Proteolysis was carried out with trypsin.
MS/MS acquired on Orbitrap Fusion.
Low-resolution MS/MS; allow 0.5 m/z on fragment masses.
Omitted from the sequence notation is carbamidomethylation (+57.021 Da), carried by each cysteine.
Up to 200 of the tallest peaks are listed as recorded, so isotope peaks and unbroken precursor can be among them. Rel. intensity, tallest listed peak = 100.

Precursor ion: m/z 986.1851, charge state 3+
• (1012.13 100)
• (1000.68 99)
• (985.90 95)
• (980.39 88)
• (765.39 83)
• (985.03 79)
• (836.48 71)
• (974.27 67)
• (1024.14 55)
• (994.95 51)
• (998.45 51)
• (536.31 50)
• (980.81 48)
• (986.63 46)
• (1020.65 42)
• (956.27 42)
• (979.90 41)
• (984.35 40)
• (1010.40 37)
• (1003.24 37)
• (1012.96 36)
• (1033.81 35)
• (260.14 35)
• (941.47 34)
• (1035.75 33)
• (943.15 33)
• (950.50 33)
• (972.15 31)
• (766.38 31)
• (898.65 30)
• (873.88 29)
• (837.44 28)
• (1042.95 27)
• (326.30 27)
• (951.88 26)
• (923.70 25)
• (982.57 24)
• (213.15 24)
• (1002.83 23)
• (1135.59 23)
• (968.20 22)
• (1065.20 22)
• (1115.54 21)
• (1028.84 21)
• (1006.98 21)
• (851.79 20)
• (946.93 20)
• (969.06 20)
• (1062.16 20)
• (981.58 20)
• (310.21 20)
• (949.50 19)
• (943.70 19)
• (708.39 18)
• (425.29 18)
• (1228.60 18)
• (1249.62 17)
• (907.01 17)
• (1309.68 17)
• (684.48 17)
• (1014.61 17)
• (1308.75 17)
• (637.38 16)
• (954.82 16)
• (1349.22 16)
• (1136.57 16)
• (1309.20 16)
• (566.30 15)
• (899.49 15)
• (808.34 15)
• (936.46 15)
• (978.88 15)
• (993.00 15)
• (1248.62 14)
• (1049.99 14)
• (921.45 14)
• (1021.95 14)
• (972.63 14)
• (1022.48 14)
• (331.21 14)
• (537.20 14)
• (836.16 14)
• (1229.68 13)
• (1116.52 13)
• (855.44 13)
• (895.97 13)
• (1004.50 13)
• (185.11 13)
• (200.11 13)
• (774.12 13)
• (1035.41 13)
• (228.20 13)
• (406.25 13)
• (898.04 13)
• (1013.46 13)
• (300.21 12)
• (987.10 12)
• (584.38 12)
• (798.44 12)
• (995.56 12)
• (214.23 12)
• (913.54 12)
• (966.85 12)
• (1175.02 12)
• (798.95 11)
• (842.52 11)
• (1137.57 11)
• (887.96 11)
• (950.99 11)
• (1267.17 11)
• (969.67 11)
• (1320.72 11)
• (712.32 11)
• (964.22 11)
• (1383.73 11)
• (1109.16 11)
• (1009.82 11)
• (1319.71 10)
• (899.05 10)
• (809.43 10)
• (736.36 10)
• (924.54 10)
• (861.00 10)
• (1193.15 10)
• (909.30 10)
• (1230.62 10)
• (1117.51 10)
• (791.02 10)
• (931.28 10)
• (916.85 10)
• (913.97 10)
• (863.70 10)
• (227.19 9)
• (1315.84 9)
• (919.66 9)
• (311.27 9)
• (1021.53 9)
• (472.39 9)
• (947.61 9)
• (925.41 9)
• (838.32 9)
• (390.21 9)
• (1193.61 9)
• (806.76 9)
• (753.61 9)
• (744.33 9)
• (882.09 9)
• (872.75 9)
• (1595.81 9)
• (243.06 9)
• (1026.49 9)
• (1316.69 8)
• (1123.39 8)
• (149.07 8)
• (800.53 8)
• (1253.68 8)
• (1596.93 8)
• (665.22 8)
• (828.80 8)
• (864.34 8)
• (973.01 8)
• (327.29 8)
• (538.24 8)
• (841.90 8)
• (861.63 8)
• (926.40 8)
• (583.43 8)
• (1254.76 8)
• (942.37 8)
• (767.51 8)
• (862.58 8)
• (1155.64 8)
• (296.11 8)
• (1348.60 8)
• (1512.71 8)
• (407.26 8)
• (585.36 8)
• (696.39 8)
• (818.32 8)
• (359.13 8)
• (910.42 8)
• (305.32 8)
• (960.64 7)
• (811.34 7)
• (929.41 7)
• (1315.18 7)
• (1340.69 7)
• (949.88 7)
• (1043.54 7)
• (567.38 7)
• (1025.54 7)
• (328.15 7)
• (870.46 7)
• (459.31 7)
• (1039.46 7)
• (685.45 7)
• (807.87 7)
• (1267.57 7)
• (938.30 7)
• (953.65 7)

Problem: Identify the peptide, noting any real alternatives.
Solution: VLIVCVVDDPKLDEILDAIAGAACTGTK (confidence 99%)

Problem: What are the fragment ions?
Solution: 980.39 is precursor-H2O^3, 765.39 is y8, 836.48 is y9, 1020.65 is y11, 766.38 is y8 13C, 898.65 is b8, 837.44 is y9 13C, 326.30 is b3, 213.15 is b2, 1135.59 is y12, 949.50 is y10, 708.39 is y7, 425.29 is b4, 684.48 is b6, 637.38 is y6, 1136.57 is y12 13C, 566.30 is y5, 1248.62 is y13, 972.63 is y19^2, 406.25 is y4, 1013.46 is b9, 798.44 is b14^2, 995.56 is b9-H2O or b18-H2O^2, 1021.53 is y11 13C, 1595.81 is b14, 1596.93 is b14 13C, 818.32 is y9-H2O, 305.32 is y3, 685.45 is b6 13C

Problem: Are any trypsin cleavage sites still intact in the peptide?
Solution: 1 in total, after K11.

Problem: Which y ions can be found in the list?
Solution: y3, y4, y5, y6, y7, y8, y9, y10, y11, y12, y13 and y19.

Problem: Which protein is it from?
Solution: Nitrogen regulatory protein P-II (Nmar_1317, A9A2H4), residues 51 to 78.